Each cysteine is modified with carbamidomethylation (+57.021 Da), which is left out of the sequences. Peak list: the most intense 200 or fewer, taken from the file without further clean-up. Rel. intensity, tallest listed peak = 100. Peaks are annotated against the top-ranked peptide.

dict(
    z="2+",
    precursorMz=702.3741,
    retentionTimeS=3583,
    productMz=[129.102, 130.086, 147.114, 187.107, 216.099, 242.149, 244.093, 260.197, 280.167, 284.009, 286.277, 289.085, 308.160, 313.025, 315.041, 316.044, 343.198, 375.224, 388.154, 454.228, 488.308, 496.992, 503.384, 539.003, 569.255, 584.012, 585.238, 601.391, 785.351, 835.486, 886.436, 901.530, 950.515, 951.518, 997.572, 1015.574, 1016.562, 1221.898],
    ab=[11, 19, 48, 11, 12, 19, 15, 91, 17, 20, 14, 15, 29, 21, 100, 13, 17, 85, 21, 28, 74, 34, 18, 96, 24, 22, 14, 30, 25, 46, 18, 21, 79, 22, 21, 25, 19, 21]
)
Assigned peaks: y1 +K = 147.114 | y2 +L = 260.197 | y3 +D = 375.224 | y4 +L = 488.308 | y5 +L = 601.391 | y7 +SF = 835.486 | y8 +D = 950.515 | b4 = 454.228 | b5 +D = 569.255 | y1-H2O = 129.102 | y1-NH3 = 130.086 | b3-H2O = 308.160 | b7-H2O = 785.351 | QD-CO internal = 216.099 | LQ internal = 242.149 | QD internal = 244.093 | TLQ internal = 343.198 | y8 isotope = 951.518
Potential peptides:
1. [Gln->pyro-Glu]-QTLQDSFLLDLK, probability 99%
Mods: cyclisation to pyroglutamate on the N-terminus
Mass error: -0.5 ppm
Explained intensity: 56%
Source protein: Solute carrier family 12 member 8 (SLC12A8, A0AV02)
Order taken from the database: Q1-Q4, S6-F7

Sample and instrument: Sample organism: Homo sapiens. The digesting enzyme was trypsin. The peptide ions were fragmented by HCD.